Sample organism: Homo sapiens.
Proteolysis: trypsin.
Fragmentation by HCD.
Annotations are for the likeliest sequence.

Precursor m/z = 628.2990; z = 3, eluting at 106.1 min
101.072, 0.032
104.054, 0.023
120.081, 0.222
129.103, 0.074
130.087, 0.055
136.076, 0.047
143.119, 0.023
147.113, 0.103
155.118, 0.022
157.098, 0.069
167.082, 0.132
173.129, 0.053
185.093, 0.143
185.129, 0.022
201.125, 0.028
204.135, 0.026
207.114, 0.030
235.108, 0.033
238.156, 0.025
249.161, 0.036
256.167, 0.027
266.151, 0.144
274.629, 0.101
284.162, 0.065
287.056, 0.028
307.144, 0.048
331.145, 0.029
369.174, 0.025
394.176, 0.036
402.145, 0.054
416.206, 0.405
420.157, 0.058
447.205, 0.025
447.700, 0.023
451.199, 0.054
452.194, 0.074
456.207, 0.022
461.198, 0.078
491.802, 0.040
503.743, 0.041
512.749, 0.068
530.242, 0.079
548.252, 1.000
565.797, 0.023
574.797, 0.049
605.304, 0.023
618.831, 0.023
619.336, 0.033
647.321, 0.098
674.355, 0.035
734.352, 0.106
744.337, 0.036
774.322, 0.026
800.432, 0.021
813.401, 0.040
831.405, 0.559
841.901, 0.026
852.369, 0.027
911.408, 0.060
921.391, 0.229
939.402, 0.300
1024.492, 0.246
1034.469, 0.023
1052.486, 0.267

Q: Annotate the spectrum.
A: 147.113 y1 | 307.144 y2 | 394.176 y3 | 451.199 y4 | 548.252 y5 | 274.629 y5 2+ | 647.321 y6 | 734.352 y7 | 831.405 y8 | 416.206 y8 2+ | 235.108 b2 | 605.304 b5 | 852.369 b7 | 939.402 b8 | 1052.486 b9 | 129.103 y1-H2O | 130.087 y1-NH3 | 530.242 y5-H2O | 813.401 y8-H2O | 921.391 b8-H2O | 461.198 b8-H2O 2+ | 1034.469 b9-H2O | 207.114 a2 | 911.408 a8 | 1024.492 a9 | 157.098 internal PS-CO | 167.082 internal PS-H2O | 173.129 internal SI-CO | 185.093 internal PS | 201.125 internal SI | 266.151 internal PSV-H2O | 284.162 internal PSV | 402.145 internal PGSC[+57.0215] | 120.081 imm(F)

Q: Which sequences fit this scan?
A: FSVRDC[+57.0215]SSIPSVPGSC[+57.0215]K, probability 99%

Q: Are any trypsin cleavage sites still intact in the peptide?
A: Number missed: 1, directly after R4.

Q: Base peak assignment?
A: Ion: y5. m/z: 548.252. Corresponds to the last 5 residues (PGSCK), charge 1+.

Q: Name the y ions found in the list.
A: y1, y2, y3, y4, y5, y6, y7 and y8.